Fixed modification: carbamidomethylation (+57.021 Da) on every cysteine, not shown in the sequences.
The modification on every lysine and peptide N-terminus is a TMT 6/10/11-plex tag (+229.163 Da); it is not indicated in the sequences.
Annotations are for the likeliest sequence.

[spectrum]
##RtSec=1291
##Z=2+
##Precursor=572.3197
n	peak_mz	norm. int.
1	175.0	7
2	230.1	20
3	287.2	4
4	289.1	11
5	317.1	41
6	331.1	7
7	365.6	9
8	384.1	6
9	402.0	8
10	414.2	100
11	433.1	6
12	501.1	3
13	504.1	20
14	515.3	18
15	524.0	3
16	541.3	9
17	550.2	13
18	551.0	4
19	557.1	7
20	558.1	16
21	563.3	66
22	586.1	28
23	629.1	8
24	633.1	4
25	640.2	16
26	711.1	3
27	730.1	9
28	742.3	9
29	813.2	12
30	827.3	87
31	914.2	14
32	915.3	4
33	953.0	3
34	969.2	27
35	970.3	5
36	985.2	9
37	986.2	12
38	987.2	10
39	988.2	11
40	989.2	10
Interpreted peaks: 175.0 (y1 +R), 558.1 (y5), 629.1 (y6 +A), 742.3 (y7 +L), 813.2 (y8 +A), 331.1 (b1 +T), 402.0 (b2 +A), 515.3 (b3 +L), 586.1 (b4 +A), 969.2 (b8), 384.1 (b2-H2O), 563.3 (prec-H2O(2+)), 970.3 (b8+i)
Assignment: TALAPGNDR, probability 0.99
Modified residues: only the fixed ones
Formula: C45[13C]4H83N14[15N]O16
Intensity explained: 33%
Bonds covered: 5 of 8
Organism: Mus musculus

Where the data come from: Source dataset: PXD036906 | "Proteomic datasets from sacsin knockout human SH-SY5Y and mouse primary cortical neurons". Sampled organism(s): Mus musculus. Proteolytic enzyme: trypsin. The fragments were produced by CID. Fragment tolerance: 0.5 m/z.